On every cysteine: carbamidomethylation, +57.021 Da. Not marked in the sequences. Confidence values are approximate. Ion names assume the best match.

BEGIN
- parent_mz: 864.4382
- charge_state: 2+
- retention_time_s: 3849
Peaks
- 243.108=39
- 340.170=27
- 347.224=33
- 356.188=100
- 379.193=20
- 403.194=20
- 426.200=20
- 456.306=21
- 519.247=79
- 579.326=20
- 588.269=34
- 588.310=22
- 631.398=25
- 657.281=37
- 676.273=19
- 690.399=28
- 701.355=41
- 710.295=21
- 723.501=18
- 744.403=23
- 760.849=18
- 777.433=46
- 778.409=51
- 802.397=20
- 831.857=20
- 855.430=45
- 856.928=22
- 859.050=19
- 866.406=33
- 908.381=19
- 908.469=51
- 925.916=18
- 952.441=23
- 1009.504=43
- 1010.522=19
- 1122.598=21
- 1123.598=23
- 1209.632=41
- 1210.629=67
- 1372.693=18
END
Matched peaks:
  347.224 y3 +ISK
  690.399 y6 +LTE
  777.433 y7 +S
  908.469 y8 +M
  1009.504 y9 +T
  1122.598 y10 +I
  1209.632 y11 +S
  1372.693 y12 +Y
  243.108 b2 +NQ
  356.188 b3 +L
  519.247 b4 +Y
  588.269 b5-18
  701.355 b6-18
  802.397 b7-18
  855.430 prec-18^2
  1123.598 y10 isotope
Putative IDs:
#1 NQLYSITMSLTEISK (prob. 99%)
Theoretical neutral mass: 1726.8811 Da
Cleavages seen: 9 of 14

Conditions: Conditions of this sample: organism: Macaca fascicularis; material: sperm. Enzyme: trypsin. Mass spectrometer used: timsTOF Pro.